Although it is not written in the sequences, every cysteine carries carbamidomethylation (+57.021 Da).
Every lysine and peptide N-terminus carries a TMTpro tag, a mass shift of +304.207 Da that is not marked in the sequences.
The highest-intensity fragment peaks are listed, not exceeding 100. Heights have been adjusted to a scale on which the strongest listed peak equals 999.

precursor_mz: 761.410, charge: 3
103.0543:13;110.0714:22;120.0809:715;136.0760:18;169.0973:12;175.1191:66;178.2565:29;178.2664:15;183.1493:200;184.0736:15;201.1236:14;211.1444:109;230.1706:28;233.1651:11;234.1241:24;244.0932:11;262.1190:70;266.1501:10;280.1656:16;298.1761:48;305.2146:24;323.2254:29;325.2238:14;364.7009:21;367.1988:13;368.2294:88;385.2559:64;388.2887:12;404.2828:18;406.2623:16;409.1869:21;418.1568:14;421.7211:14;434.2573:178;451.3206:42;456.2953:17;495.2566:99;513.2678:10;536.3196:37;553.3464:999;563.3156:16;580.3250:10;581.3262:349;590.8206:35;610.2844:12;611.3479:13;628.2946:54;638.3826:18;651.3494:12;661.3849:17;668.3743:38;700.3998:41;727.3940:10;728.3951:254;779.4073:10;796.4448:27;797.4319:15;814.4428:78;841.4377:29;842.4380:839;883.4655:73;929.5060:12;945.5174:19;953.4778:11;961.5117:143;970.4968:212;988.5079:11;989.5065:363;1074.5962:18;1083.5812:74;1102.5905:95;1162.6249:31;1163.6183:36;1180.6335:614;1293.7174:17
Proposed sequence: EFFNFLPLSSQDPAPIR
Est. probability: 0.99
Competing matches: none in contention
Modifications: only the fixed ones; Elemental formula: C101[13C]7H161N23[15N]2O29; Calculated monoisotopic mass: 2281.2068 Da; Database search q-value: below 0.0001; Protein match: Propionyl-CoA carboxylase beta chain, mitochondrial (Pccb, Q99MN9); Neutral mass: 2281.208 Da
Matched peaks: 120.08 = F immonium; 169.10 = int. PA; 175.12 = y1; 183.15 = int. LP-28; 201.12 = int. LS; 211.14 = int. LP; 234.12 = int. FN-28; 244.09 = int. QD; 262.12 = int. FN; 266.15 = int. PAP; 280.17 = int. PLS-18; 298.18 = int. PLS; 305.21 = cleaved tag; 368.23 = y3-17; 385.26 = y3; 406.26 = a1; 409.19 = int. FFN; 418.16 = int. SSQD; 434.26 = b1; 456.30 = y4; 513.27 = int. PLSSQ; 536.32 = y5-17; 553.35 = y5; 563.32 = b2-18; 581.33 = b2; 590.82 = y11^2; 628.29 = int. PLSSQD; 651.35 = y6-17; 668.37 = y6; 700.40 = a3; 728.40 = b3; 779.41 = y7-17; 814.44 = a4; 842.44 = b4; 883.47 = y8; 953.48 = y9-17; 961.51 = a5; 970.50 = y9; 989.51 = b5; 1074.60 = a6; 1083.58 = y10; 1102.59 = b6; 1162.62 = y11-18; 1163.62 = y11-18 M+1; 1180.63 = y11; 1293.72 = y12

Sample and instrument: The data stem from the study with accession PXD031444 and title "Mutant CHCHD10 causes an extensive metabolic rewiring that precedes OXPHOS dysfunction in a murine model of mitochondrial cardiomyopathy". Species: Mus musculus. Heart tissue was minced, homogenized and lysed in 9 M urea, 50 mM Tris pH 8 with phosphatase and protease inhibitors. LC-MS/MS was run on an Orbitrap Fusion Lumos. The sample: material: heart. Enzyme: trypsin. How were the spectra acquired? On Orbitrap Fusion Lumos, using HCD.